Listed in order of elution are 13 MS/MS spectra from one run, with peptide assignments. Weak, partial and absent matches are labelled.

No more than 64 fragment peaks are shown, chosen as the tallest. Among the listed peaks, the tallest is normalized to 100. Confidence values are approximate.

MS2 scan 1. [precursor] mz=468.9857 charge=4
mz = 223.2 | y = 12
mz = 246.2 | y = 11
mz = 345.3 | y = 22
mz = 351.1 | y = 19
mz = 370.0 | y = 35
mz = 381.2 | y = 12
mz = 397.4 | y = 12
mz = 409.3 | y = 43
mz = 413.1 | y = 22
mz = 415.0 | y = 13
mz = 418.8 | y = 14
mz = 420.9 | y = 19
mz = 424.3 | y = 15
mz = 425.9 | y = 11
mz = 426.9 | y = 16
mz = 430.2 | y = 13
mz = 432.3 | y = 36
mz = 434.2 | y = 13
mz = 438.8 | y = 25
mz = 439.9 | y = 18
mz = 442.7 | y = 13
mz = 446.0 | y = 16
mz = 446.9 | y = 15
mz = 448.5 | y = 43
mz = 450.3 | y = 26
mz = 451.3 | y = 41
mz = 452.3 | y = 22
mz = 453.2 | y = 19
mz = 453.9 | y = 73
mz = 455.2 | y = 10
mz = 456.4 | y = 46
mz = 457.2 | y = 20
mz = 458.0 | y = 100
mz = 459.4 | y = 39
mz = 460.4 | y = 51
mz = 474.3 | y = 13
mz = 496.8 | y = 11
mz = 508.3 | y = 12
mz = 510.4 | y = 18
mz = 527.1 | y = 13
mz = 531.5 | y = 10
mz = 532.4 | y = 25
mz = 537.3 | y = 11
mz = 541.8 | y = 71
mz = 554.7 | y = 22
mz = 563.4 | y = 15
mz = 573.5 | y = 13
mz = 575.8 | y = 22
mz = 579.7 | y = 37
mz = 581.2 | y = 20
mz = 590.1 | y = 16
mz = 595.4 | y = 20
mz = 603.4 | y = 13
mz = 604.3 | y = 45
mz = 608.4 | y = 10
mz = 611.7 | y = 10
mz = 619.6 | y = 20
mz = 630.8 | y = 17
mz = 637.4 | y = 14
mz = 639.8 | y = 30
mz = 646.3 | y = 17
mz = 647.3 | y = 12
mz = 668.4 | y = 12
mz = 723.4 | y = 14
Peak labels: 246.2: y2 +AR; 345.3: y3 +V; 474.3: y4 +E; 603.4: y5 +E; 432.3: y10 3+; 541.8: y13 3+ +AEE; 451.3: b4; 223.2: a2; 370.0: y8 3+ or b9 3+
Leading candidate: HIAEEADRK(cam)YEEVAR
Certainty: 30%
Competing matches: HIAEEAD(cam)RKYEEVAR (confidence 20%); (cam)-HIAEEADRKYEEVAR (confidence 5%); HIAEEADRKYE(cam)EVAR (confidence 5%)
Precursor neutral mass: 1871.914 Da

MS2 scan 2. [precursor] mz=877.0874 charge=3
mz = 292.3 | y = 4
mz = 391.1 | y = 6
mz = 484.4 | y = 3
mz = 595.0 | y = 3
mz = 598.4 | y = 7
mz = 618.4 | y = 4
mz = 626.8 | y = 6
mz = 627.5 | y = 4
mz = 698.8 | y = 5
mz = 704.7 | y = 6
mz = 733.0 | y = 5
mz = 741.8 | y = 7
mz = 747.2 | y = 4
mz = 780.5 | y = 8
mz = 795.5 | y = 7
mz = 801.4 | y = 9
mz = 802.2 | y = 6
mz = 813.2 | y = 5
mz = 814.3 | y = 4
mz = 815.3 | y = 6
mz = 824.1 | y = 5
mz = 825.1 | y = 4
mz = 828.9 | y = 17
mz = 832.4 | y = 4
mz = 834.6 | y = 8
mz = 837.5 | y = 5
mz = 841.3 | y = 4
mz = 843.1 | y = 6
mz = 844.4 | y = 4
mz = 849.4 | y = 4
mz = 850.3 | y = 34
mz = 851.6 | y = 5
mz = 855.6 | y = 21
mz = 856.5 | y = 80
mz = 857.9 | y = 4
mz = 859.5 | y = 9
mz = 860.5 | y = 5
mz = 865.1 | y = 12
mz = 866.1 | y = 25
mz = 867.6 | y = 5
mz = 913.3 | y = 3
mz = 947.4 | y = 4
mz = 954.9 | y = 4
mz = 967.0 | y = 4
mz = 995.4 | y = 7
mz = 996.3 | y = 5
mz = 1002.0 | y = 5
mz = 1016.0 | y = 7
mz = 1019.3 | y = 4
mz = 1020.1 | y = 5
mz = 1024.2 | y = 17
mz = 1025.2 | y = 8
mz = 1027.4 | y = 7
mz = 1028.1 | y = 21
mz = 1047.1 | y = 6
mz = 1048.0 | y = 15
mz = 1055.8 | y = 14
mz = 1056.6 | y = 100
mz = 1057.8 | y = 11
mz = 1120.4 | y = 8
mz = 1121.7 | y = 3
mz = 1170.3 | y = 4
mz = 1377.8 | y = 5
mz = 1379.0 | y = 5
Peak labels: none
Leading candidate: none found
Precursor neutral mass: 2628.240 Da

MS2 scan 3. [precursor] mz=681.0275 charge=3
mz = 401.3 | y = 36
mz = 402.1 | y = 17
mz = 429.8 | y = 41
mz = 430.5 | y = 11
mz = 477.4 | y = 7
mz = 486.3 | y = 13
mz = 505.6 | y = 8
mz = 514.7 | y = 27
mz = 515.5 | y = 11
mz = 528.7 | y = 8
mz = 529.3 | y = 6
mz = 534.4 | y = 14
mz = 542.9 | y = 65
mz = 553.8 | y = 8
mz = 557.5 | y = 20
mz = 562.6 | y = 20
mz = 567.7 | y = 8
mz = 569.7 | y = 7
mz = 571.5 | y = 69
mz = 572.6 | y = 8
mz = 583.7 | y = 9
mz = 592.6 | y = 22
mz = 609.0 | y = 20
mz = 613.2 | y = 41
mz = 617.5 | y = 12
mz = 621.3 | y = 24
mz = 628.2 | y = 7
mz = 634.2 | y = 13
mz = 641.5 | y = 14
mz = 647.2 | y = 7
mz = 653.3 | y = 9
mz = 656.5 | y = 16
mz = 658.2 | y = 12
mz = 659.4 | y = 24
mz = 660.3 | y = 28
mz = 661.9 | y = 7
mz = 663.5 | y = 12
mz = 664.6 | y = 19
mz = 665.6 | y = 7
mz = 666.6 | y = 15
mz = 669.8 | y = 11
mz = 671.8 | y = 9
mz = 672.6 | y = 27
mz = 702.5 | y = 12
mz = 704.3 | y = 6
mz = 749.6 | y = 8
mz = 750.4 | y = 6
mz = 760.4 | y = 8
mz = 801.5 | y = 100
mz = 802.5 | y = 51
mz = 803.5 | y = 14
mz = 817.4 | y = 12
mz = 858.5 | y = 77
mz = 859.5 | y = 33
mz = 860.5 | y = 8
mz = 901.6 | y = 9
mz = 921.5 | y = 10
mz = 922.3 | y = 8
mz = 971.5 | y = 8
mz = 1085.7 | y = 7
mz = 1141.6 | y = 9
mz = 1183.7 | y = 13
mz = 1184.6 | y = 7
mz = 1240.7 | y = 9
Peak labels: none
Leading candidate: not identified
Precursor neutral mass: 2040.061 Da

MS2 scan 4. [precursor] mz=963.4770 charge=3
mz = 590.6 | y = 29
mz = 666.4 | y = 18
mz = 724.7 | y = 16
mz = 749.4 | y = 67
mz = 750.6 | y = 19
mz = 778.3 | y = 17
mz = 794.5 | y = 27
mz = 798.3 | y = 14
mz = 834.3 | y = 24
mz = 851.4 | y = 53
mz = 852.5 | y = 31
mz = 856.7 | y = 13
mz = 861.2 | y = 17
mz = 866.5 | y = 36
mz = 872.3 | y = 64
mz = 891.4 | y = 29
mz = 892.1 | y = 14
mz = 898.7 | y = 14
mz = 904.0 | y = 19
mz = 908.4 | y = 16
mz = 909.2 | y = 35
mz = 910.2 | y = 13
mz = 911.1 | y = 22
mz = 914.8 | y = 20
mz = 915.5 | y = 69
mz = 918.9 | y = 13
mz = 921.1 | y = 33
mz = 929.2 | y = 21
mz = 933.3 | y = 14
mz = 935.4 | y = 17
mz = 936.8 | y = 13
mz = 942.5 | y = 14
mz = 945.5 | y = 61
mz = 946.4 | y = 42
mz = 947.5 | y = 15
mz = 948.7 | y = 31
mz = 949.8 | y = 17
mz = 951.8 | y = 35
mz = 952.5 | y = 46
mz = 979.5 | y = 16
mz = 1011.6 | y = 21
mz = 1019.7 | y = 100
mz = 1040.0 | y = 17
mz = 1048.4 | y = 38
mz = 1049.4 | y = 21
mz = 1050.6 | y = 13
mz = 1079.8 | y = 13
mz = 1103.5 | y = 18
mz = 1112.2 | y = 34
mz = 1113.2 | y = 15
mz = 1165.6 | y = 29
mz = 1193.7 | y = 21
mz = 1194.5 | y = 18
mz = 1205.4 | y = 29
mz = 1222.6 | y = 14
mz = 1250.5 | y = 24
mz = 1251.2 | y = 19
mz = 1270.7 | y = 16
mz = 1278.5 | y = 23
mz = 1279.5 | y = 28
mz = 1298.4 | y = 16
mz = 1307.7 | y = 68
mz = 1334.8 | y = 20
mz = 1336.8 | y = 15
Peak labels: none
Leading candidate: no confident match
Precursor neutral mass: 2887.409 Da

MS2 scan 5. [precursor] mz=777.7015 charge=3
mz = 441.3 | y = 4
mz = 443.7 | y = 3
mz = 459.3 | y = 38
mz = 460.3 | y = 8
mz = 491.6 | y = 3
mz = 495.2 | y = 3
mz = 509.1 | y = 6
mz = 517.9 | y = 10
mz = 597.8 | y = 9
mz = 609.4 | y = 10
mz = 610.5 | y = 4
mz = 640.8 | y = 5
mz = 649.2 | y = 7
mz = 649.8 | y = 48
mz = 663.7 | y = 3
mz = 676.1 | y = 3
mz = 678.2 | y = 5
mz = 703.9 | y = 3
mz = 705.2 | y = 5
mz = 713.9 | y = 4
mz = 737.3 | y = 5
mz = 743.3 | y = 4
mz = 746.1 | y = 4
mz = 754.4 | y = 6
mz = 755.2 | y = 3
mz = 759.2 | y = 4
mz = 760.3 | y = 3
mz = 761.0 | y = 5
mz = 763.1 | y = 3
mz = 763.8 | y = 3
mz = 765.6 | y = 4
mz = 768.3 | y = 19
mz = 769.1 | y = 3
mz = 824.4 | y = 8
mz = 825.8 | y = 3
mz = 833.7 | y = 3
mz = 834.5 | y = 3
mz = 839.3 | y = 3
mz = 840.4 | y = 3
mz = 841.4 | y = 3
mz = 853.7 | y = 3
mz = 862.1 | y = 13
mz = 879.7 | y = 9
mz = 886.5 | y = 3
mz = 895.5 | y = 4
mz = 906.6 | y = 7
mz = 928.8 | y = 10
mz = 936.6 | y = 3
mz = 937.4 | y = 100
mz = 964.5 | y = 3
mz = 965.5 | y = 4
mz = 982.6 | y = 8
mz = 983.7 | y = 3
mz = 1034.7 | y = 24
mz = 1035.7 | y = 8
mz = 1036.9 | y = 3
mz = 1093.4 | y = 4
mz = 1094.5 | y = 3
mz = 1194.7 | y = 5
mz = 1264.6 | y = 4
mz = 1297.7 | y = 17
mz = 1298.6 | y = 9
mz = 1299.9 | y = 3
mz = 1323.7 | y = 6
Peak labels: 459.3: y5; 824.4: y8 +SYD; 895.5: y9 +A; 982.6: y10 +S; 1297.7: y12 +PW(diox); 649.8: y12 2+; 862.1: y16 2+; 609.4: b5; 906.6: b8 +PSL; 1034.7: b9 +Q; 517.9: b9 2+; 754.4: b13 2+; 879.7: b15 2+ +SY; 937.4: b16 2+ +D; 964.5: y10-H2O; 460.3: y5 isotope; 610.5: b5 isotope; 983.7: y10 isotope; 1035.7: b9 isotope; 1298.6: y12 isotope
Leading candidate: DIKHDPSLQPW(diox)SASYDPGSAK
Certainty: 90%
PTMs: dioxidation on W11 | Protein match: Carbonic anhydrase 3 (Ca3, P16015) | Protein positions: 37-57 | Protein's organism: Mus musculus | Precursor neutral mass: 2330.083 Da

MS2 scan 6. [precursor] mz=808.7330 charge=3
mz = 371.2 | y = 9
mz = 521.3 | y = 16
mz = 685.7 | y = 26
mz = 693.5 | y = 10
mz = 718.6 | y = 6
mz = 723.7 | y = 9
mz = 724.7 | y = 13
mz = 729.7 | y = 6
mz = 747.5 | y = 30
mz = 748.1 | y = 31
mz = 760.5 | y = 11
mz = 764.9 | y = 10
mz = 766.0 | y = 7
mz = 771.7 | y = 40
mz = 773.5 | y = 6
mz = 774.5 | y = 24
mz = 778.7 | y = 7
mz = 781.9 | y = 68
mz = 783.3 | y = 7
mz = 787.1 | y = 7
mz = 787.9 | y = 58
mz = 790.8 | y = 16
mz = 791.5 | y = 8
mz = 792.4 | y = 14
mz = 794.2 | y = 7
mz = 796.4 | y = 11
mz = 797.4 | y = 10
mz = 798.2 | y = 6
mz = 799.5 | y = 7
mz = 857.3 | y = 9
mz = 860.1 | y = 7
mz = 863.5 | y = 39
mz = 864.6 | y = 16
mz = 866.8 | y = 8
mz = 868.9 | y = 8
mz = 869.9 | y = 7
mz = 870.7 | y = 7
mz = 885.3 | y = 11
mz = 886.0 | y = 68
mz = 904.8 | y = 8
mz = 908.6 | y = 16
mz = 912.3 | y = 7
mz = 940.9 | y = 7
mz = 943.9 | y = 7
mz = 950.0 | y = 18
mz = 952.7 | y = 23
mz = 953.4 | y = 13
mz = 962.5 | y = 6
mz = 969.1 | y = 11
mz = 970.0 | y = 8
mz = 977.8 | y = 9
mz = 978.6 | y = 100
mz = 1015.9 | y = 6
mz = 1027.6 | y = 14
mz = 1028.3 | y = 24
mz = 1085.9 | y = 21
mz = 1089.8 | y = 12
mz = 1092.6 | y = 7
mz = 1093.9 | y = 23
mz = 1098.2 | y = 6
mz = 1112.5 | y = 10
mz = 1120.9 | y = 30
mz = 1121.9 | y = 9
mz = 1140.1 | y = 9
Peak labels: 521.3: y4; 693.5: y6 +GD; 863.5: y8 +GL; 978.6: y9 +N(deam); 857.3: y15 2+; 885.3: y16 2+ +G; 1027.6: y19 2+ +VGK; 685.7: y19 3+; 1120.9: y21 2+ +AD; 747.5: y21 3+; 371.2: b4; 799.5: b9; 781.9: b15 2+; 866.8: b17 2+ +GL; 952.7: b19 2+ +GD; 969.1: y18-H2O 2+; 864.6: y8 isotope
Leading candidate: LAADVGKGSSQREFN(deam)GLGDC(cam)LTK
Certainty: 99%
PTMs: deamidation on N15 and carbamidomethylation on C20 | Protein match: ADP/ATP translocase 1 (Slc25a4, P48962) | Protein positions: 141-163 | Protein's organism: Mus musculus | Precursor neutral mass: 2423.177 Da

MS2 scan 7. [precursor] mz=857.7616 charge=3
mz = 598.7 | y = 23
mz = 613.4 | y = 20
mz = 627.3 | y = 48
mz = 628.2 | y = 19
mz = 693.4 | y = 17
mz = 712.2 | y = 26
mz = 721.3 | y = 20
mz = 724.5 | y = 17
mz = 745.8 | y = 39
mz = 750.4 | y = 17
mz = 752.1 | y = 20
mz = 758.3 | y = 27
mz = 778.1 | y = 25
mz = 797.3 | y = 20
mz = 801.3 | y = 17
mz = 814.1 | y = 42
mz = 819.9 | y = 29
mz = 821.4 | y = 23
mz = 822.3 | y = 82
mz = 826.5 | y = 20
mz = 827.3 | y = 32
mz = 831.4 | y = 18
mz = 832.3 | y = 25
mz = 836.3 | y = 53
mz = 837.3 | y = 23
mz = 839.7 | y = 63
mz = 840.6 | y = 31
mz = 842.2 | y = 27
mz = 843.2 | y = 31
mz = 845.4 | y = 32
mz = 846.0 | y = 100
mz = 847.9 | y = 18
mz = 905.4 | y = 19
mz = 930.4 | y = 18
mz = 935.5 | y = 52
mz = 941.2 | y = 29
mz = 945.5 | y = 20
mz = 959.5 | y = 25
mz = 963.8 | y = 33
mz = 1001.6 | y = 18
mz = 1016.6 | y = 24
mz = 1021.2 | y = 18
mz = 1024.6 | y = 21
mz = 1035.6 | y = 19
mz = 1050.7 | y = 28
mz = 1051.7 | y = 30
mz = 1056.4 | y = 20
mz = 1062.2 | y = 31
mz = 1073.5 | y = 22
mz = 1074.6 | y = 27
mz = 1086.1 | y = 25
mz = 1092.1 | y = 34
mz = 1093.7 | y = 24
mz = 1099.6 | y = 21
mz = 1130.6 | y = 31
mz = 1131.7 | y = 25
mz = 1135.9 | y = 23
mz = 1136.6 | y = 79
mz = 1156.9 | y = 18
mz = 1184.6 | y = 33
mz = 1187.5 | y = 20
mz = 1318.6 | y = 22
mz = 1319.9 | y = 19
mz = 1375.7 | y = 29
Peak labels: none
Leading candidate: unidentified
Precursor neutral mass: 2570.263 Da

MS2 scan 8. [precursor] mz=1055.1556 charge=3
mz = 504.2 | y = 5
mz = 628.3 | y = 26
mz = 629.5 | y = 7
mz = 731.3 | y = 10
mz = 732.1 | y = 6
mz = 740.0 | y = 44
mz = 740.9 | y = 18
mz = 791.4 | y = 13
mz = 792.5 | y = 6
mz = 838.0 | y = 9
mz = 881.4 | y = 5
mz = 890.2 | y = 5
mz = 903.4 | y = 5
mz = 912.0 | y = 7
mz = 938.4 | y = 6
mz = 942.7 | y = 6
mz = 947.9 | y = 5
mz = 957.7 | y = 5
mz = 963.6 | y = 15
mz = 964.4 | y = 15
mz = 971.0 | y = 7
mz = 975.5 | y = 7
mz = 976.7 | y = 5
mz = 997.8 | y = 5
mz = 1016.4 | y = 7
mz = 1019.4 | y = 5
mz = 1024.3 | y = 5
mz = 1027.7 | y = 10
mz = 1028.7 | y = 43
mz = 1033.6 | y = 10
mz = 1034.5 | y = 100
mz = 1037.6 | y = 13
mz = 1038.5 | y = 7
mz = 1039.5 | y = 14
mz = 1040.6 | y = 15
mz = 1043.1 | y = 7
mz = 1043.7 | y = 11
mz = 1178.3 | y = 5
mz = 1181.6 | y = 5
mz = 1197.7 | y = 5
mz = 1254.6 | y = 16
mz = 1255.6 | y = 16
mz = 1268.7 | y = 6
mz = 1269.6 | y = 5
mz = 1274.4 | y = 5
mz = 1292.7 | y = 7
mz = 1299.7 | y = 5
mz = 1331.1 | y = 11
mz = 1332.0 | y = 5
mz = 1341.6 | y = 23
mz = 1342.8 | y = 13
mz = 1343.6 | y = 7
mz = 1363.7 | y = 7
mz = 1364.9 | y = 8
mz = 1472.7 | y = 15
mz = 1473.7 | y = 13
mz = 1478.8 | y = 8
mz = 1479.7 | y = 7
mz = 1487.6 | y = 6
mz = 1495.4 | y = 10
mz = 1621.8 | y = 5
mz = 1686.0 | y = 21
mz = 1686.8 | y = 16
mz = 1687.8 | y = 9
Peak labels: 628.3: y6; 791.4: y7 +Y; 938.4: y8 +M(ox); 1039.5: y9 +T; 1197.7: y11 +GT; 1254.6: y12 +G; 1341.6: y13 +S; 1472.7: y14 +M; 1331.1: y24 2+; 963.6: y26 3+ +ID; 504.2: b4; 1016.4: b8; 1292.7: b10 +LY; 1363.7: b11 +A; 1478.8: b12 +N(deam); 740.0: b12 2+; 912.0: b15 2+ +NVM; 1268.7: b22 2+; 1495.4: b27 2+; 792.5: y7 isotope; 1342.8: y13 isotope; 1473.7: y14 isotope; 1479.7: b12 isotope
Leading candidate: C(cam)DIDIRKDLYAN(deam)NVMSGGTTM(ox)YPGIADR
Certainty: 80%
Competing matches: C(cam)DIDIRKDLYANN(deam)VMSGGTTM(ox)YPGIADR (confidence 10%)
Protein match: Actin, alpha skeletal muscle (Acta1, P68134) | Protein positions: 287-314 | Protein's organism: Mus musculus | Precursor neutral mass: 3162.445 Da

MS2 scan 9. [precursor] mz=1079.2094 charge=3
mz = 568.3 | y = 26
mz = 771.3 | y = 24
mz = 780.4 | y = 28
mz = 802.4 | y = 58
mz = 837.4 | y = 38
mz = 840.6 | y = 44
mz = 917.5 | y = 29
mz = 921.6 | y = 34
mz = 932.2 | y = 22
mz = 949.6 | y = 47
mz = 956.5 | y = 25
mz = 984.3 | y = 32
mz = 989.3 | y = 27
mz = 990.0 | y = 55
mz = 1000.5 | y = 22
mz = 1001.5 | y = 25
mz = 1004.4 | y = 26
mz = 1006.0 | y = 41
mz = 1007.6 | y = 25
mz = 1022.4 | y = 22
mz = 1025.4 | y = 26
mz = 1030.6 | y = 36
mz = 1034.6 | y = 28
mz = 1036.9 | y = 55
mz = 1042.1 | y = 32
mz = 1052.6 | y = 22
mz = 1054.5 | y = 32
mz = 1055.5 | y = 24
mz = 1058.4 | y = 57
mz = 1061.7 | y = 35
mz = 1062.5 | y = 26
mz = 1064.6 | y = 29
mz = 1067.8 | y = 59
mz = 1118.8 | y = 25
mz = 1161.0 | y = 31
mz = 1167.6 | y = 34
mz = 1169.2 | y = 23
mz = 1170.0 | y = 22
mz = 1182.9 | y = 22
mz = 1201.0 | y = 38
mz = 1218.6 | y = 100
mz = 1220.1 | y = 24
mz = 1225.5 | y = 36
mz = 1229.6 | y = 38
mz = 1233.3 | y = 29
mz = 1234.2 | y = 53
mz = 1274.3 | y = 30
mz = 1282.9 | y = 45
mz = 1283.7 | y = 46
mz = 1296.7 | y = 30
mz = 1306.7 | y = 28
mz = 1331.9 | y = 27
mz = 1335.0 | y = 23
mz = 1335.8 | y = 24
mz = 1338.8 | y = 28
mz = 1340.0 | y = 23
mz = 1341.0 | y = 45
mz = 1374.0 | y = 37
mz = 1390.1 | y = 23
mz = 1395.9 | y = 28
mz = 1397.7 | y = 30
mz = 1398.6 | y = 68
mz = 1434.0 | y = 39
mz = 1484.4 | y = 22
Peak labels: none
Leading candidate: no reliable match
Precursor neutral mass: 3234.606 Da

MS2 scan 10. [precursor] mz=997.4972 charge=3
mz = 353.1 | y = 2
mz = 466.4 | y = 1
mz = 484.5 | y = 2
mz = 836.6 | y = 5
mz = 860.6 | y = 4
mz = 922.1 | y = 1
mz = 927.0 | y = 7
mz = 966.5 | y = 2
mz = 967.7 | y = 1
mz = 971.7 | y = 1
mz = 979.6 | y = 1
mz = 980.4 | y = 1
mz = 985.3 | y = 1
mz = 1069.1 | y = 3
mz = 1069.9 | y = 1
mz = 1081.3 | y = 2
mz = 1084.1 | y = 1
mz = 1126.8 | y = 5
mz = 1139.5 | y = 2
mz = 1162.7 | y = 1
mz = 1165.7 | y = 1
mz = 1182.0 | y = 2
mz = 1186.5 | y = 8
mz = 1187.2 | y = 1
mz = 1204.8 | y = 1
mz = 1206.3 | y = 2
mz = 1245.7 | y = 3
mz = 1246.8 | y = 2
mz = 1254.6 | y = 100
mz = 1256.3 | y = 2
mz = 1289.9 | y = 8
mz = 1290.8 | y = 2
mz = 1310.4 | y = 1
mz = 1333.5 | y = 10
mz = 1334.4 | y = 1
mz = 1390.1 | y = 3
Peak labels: 1069.1: y18 2+; 1254.6: y22 2+; 1289.9: y23 2+ +A; 1333.5: y24 2+ +S; 1390.1: y25 2+ +I; 927.0: y25 3+
Leading candidate: VIISAPSADAPMFVMGVNH(cam)EKYDNSLK
Certainty: 5%
Competing matches: VIISAPSADAPMFVM(cam)GVNHEKYDNSLK (confidence 5%); VIISAPSADAPM(cam)FVMGVNHEKYDNSLK (confidence 5%); VIISAPSADAPMFVMGVNHEK(cam)YDNSLK (confidence 5%)
Precursor neutral mass: 2989.470 Da

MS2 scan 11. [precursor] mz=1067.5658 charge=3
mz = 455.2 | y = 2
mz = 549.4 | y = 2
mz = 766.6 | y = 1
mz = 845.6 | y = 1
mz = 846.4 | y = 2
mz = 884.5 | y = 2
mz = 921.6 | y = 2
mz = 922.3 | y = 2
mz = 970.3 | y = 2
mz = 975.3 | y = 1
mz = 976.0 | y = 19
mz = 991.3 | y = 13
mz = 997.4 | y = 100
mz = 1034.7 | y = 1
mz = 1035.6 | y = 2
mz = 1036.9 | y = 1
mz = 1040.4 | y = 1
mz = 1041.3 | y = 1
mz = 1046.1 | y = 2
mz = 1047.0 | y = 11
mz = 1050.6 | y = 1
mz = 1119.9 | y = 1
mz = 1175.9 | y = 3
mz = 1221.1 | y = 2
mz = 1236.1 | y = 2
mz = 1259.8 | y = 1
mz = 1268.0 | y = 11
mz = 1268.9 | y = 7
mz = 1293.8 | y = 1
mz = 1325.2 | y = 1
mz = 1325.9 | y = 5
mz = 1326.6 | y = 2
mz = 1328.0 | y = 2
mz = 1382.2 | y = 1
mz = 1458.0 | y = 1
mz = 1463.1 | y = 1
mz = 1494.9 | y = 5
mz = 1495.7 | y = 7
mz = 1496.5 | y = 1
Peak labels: 549.4: y4; 1268.0: y23 2+; 1494.9: y27 2+; 1326.6: b25 2+
Leading candidate: VIPELN(deam)GKLTGM(ox)AFRVPTPNVSVVDLTC(cam)R
Certainty: 30%
Precursor neutral mass: 3199.676 Da

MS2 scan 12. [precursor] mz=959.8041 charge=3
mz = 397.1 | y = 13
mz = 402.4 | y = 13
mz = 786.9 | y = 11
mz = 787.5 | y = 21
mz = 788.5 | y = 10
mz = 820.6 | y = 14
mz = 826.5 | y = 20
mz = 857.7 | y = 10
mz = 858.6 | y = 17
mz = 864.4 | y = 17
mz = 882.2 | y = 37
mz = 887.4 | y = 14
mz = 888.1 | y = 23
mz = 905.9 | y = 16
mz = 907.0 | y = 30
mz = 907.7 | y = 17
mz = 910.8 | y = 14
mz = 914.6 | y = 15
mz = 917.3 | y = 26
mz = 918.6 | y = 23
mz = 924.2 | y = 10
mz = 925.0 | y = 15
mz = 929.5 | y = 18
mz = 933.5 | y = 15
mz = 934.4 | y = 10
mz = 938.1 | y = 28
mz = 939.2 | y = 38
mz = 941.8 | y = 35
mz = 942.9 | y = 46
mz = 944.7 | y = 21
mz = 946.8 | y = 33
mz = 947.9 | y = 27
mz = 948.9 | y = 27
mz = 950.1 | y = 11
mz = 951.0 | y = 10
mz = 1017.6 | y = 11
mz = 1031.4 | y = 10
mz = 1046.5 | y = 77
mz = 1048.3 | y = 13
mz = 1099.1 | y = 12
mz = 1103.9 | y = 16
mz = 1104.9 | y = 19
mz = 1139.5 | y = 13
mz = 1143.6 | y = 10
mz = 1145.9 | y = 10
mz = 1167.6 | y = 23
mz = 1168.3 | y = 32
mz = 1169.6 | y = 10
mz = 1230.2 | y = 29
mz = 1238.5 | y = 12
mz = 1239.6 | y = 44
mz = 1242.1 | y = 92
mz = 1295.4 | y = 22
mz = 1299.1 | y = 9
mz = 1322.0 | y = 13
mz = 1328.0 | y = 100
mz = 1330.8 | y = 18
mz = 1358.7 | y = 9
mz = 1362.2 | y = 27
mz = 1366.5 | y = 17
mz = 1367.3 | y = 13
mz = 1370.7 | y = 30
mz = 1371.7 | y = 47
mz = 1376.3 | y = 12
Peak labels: 402.4: y4; 882.2: y15 2+; 946.8: y17 2+ +GA; 1046.5: y19 2+ +AQ; 1103.9: y20 2+ +D; 1139.5: y21 2+ +A; 1167.6: y22 2+ +G; 1299.1: y24 2+ +DF; 1370.7: y26 2+ +SG; 397.1: b4; 1017.6: b20 2+; 1238.5: b23 2+ +RND(cam); 1295.4: b24 2+ +I; 1330.8: b25 2+ +A; 1366.5: b26 2+ +A; 1143.6: b22-H2O 2+; 826.5: y7-H2O or b23 3+; 887.4: b18 2+ or b25 3+
Leading candidate: HSGDFGADAQGAMSKALELFRND(cam)IAAK
Certainty: 35%
Competing matches: HSGDFGADAQGAM(cam)SKALELFRNDIAAK (confidence 25%)
Precursor neutral mass: 2876.390 Da

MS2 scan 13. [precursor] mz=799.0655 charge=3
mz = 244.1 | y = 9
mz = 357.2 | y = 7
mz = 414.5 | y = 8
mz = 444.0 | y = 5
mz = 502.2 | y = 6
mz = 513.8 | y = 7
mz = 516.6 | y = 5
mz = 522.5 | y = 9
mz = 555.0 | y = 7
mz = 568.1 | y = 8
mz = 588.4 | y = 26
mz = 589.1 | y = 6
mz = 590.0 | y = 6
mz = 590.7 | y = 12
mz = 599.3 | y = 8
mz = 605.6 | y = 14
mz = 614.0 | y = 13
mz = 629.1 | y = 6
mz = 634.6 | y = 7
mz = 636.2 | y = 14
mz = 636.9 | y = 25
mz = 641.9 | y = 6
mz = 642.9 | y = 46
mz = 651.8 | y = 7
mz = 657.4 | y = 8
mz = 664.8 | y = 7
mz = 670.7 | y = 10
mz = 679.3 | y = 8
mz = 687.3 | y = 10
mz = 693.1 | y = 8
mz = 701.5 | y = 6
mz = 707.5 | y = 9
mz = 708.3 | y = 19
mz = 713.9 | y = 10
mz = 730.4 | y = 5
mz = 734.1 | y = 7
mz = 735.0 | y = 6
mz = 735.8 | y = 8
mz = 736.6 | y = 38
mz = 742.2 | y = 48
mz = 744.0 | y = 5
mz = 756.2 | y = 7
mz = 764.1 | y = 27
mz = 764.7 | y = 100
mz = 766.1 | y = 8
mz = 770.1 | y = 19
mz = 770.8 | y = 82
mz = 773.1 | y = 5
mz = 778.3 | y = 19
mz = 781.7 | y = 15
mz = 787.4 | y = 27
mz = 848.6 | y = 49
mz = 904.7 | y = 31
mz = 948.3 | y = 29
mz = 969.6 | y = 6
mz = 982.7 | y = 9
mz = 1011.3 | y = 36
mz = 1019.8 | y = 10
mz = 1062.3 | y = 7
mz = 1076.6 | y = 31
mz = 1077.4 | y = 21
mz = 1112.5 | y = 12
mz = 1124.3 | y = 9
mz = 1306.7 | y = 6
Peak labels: 244.1: y2 +PK; 357.2: y3 +L; 414.5: y4 +G; 588.4: y6 +SS; 848.6: y8 +FI; 1306.7: b12; 904.7: b16 2+; 948.3: b17 2+ +S; 1076.6: b20 2+ +SGL; 599.3: b6-NH3; 982.7: b18-H2O 2+; 1011.3: b19-H2O 2+
Leading candidate: VAMQDATAQMAM(cam)LQFISSGLPK
Certainty: 15%
Competing matches: VAMQDATAQM(cam)AMLQFISSGLPK (confidence 10%); (cam)-VAMQDATAQMAMLQFISSGLPK (confidence 5%)
Precursor neutral mass: 2394.175 Da

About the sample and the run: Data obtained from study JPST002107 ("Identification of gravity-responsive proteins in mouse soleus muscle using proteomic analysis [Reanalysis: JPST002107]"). The sample is from Mus musculus. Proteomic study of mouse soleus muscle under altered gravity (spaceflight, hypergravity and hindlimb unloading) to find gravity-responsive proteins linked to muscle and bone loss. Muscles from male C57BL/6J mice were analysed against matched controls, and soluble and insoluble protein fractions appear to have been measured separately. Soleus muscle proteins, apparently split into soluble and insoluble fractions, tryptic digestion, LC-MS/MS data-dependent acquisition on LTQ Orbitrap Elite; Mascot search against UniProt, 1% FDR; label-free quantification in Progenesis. Experimental condition: strain: C57BL/6J; material: soleus muscle; treatment: hypergravity. The peptides result from digestion with trypsin. Mass spectrometer used: LTQ Orbitrap Elite. The fragment scans are low resolution (about ±0.5 m/z).